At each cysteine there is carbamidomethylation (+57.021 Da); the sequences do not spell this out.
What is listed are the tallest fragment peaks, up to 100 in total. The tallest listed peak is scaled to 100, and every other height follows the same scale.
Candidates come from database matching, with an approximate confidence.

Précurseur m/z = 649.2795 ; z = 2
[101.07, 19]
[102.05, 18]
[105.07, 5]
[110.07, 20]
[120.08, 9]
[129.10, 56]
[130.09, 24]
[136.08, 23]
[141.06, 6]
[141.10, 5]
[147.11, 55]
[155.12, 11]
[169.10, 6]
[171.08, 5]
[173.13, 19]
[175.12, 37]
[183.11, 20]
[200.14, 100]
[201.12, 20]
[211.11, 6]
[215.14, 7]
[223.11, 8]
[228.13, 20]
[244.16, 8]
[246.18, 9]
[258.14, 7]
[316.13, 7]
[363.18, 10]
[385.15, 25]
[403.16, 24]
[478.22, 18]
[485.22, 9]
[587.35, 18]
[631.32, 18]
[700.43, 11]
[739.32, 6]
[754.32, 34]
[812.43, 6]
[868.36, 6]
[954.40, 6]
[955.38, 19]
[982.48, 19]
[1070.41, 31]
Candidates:
#1 NIDSNP[+15.9949]YDTDK (likely)
Neutral mass: 1296.544 Da
Annotated peaks: 147.11 -> y1+ +K; 363.18 -> y3+ +TD; 478.22 -> y4+ +D; 754.32 -> y6+ +P[+15.9949]Y; 868.36 -> y7+ +N; 955.38 -> y8+ +S; 1070.41 -> y9+ +D; 228.13 -> b2+ +NI; 129.10 -> y1-H2O+; 130.09 -> y1-NH3+; 211.11 -> b2-NH3+; 200.14 -> a2+; 136.08 -> immonium Y

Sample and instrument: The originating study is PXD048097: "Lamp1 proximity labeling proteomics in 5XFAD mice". Organism(s): Mus musculus. Sample details: treatment: proximity labeling with Lamp1 bait. Digestion protease: trypsin. Fragment spectra were generated by HCD and measured on Q Exactive.